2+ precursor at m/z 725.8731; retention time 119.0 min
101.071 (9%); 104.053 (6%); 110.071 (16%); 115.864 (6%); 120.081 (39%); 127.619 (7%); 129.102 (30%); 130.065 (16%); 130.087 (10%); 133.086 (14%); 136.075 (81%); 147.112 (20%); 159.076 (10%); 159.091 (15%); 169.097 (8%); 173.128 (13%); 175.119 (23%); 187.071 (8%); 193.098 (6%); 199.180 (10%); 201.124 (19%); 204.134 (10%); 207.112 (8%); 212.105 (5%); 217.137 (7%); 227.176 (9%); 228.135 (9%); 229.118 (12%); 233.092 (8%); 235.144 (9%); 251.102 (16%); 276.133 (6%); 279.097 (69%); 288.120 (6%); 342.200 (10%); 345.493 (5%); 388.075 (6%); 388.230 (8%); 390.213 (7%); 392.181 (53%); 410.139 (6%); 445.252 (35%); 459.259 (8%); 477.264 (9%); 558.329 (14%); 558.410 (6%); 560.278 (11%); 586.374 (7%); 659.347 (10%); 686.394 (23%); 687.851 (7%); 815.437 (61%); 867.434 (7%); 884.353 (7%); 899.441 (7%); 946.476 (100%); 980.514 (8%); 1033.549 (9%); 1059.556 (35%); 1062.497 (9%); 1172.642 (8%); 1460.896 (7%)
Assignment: YDLLMEQIGNVR - firm
Calculated mass: 1449.7286 Da; Precursor error: +2.1 ppm; Cleavages seen: 9 of 11; Measured neutral mass: 1449.732 Da; Residues the ladder does not order: Y1-D2, N10-V11
Interpreted peaks:
101.071 (9%) <imm Q>; 104.053 (6%) <imm M>; 110.071 (16%) <unknown>; 115.864 (6%) <unknown>; 120.081 (39%) <unknown>; 127.619 (7%) <unknown>; 129.102 (30%) <unknown>; 130.065 (16%) <unknown>; 130.087 (10%) <unknown>; 133.086 (14%) <unknown>; 136.075 (81%) <imm Y>; 147.112 (20%) <unknown>; 159.076 (10%) <unknown>; 159.091 (15%) <unknown>; 169.097 (8%) <unknown>; 173.128 (13%) <unknown>; 175.119 (23%) <y1>; 187.071 (8%) <unknown>; 193.098 (6%) <unknown>; 199.180 (10%) <internal-LL-CO>; 201.124 (19%) <internal-DL-CO>; 204.134 (10%) <unknown>; 207.112 (8%) <unknown>; 212.105 (5%) <unknown>; 217.137 (7%) <unknown>; 227.176 (9%) <internal-LL>; 228.135 (9%) <unknown>; 229.118 (12%) <internal-DL>; 233.092 (8%) <unknown>; 235.144 (9%) <unknown>; 251.102 (16%) <a2>; 276.133 (6%) <unknown>; 279.097 (69%) <b2>; 288.120 (6%) <unknown>; 342.200 (10%) <internal-DLL>; 345.493 (5%) <unknown>; 388.075 (6%) <unknown>; 388.230 (8%) <y3>; 390.213 (7%) <unknown>; 392.181 (53%) <b3>; 410.139 (6%) <unknown>; 445.252 (35%) <y4>; 459.259 (8%) <unknown>; 477.264 (9%) <unknown>; 558.329 (14%) <y5>; 558.410 (6%) <unknown>; 560.278 (11%) <unknown>; 586.374 (7%) <unknown>; 659.347 (10%) <unknown>; 686.394 (23%) <y6>; 687.851 (7%) <unknown>; 815.437 (61%) <y7>; 867.434 (7%) <unknown>; 884.353 (7%) <unknown>; 899.441 (7%) <unknown>; 946.476 (100%) <y8>; 980.514 (8%) <unknown>; 1033.549 (9%) <unknown>; 1059.556 (35%) <y9>; 1062.497 (9%) <unknown>; 1172.642 (8%) <y10>; 1460.896 (7%) <unknown>

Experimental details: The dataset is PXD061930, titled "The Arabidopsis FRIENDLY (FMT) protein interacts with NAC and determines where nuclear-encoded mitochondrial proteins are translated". Source organism: Arabidopsis thaliana. The study asks which proteins are near the Arabidopsis FRIENDLY (FMT) protein during translation, using TurboID proximity labelling. Seedlings expressing Turbo-FMT or the Turbo-YFP control were labelled with biotin, with or without prior cycloheximide to block translation. Biotinylated proteins were purified and identified by LC-MS/MS. The sample: material: seedlings; time: 8 days growth, 6 h biotin labelling; medium: liquid medium; extract: streptavidin-purified biotinylated proteins, on-bead trypsin digest. Digestion was done with trypsin. Spectrometer: Q Exactive Plus.